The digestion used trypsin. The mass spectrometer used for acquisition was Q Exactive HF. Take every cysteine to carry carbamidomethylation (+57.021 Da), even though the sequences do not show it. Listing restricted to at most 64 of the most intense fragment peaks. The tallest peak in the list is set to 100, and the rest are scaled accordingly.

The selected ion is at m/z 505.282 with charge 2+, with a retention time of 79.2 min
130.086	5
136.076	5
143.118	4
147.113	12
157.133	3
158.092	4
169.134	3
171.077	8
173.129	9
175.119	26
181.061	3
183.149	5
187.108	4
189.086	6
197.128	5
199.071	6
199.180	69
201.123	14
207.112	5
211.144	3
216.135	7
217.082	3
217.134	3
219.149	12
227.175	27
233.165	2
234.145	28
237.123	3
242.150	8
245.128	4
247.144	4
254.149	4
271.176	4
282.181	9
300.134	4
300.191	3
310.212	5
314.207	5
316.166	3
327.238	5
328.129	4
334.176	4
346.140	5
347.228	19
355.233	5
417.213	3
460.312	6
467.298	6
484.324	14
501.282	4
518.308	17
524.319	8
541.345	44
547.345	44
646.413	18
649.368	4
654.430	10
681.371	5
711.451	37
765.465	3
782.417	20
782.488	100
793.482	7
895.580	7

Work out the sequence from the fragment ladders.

With a charge of 2+, the precursor at m/z 505.282 amounts to 1008.549 Da as a neutral molecule.

y ions in order from the C-terminus, measured from water plus a proton (19.018):
y1 147.113: +128.095 = K
y2 234.145: +87.032 = S
y3 347.228: +113.083 = L/I
y4 460.312: +113.084 = L/I
y5 547.345: +87.033 = S
y6 646.413: +99.068 = V
y7 793.482: +147.069 = F
From the final y ion to the whole peptide (MH+): 216.07 = a gap that fits D + T, or E + S (order open)

Partial sequence: [gap 216.07]FVSLLSK. L = Leu or Ile.

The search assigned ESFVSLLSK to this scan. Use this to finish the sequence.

- ES: calculated 216.075, observed 216.07
Peptide mass: 1008.549 Da (calculated).

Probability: 0.99
Assignments: 130.086: y1-NH3, 147.113: y1, 189.086: a2, 199.071: b2-H2O, 216.135: y2-H2O, 217.082: b2, 234.145: y2, 282.181: VSL-H2O internal, 300.191: VSL internal, 314.207: SLL internal, 316.166: SFV-H2O internal, 334.176: SFV internal, 346.140: b3-H2O, 347.228: y3, 460.312: y4, 547.345: y5, 646.413: y6, 793.482: y7